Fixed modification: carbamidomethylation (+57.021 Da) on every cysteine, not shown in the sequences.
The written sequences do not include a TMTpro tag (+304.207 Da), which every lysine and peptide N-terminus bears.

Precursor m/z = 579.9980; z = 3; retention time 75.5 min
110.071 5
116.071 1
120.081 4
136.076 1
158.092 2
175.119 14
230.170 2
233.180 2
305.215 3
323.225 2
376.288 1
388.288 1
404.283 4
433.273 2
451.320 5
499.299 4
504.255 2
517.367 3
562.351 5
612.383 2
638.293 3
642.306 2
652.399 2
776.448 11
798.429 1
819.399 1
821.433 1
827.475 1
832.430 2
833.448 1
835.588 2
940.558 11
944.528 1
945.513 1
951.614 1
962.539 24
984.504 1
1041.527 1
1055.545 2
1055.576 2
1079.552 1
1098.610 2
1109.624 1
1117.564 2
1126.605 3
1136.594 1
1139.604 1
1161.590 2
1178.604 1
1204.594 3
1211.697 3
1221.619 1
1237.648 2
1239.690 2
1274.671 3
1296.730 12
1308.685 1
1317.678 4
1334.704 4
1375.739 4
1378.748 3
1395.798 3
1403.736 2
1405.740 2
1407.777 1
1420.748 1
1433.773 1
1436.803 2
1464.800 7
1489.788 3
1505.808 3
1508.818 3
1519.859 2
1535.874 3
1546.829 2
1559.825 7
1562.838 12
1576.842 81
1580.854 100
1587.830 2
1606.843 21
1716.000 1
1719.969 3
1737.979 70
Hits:
1) VLSGDLSQLPAGVR plus a sodium ion in place of a proton (+21.982 Da), site not determined [0.40]
2) something else [0.60]
Identified fragments: 1737.979 is precursor, 175.119 is y1, 940.558 is y9, 1464.800 is b12, 404.283 is b1, 1317.678 is y13-NH3, 499.299 is y5, 1334.704 is y13, 1126.605 is b8, 1204.594 is y12-NH3, 305.215 is intact tag, 517.367 is b2, 1211.697 is a9, 1239.690 is b9, 1546.829 is b13-NH3, 612.383 is y6, 1117.564 is y11-NH3, 158.092 is y1-NH3, 1436.803 is a12, 1098.610 is a8, 798.429 is b5, 1407.777 is b11, 827.475 is y8, 376.288 is a1, 1221.619 is y12

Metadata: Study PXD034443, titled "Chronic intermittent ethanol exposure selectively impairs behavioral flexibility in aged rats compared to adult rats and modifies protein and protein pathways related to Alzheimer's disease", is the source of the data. Organism: Rattus norvegicus. Sample conditions: material: hippocampus; time: aged (70 weeks old at start); tmt mix: ethanol gavage and water gavage rats; fraction: 9. The sample was digested using trypsin. The mass spectrometer used for acquisition was Q Exactive HF.